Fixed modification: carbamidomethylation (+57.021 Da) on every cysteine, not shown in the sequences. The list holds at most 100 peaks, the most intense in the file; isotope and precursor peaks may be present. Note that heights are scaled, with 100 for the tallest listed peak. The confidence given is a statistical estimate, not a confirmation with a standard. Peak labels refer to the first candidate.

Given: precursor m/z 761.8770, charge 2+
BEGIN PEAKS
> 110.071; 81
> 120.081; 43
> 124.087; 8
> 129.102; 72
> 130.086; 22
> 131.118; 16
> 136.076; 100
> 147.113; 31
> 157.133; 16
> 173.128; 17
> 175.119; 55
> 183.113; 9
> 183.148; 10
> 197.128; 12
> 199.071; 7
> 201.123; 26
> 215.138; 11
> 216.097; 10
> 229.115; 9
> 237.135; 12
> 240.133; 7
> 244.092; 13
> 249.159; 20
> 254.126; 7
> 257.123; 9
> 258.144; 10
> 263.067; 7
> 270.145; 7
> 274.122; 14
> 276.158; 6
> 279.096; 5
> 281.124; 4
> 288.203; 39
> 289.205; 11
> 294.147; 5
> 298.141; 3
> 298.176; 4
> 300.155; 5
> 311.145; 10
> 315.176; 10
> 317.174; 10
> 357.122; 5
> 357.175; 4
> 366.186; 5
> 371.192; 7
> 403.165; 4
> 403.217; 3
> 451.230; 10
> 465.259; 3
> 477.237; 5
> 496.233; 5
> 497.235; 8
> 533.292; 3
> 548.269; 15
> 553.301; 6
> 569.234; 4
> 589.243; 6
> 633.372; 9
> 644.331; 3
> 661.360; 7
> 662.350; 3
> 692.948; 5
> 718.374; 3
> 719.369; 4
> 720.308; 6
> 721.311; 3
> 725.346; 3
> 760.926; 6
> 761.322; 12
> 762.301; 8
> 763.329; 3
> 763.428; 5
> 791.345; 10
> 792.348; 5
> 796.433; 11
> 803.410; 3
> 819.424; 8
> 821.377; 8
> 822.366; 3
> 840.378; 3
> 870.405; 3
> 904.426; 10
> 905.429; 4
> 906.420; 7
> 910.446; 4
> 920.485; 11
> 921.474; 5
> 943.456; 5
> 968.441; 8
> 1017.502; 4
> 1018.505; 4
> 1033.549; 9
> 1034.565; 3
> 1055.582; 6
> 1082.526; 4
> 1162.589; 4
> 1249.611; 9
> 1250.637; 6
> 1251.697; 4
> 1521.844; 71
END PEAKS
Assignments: y1+ = 175.12, b2+ = 274.12, y8+ = 920.49, y11+ = 1249.61, y9+ = 1033.55, y7+ = 819.42, y4+ = 477.24, y10+ = 1162.59, y6+ = 718.37
Sequences that fit:
#1 LCSELTTQLSNTR (prob. 90%)
Formula: C61H107N19O24S
Error: -4.1 ppm
Matched intensity: 10%
Bond coverage: 8 of 12
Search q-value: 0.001
Protein match: Ribosome-binding protein 1 (Ribosome receptor protein) (MRRp), putative (A0A3Q0KSW7)
Protein positions: 499-511
Protein's organism: Schistosoma mansoni
Precursor neutral mass: 1521.739 Da

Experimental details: Source species: Schistosoma mansoni. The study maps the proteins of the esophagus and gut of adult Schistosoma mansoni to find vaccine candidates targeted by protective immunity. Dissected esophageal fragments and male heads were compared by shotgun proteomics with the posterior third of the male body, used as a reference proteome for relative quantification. The sample: material: male posterior third (back end); time: adult, 45 days after mouse infection; sex: male. Peptides were produced with trypsin as the protease.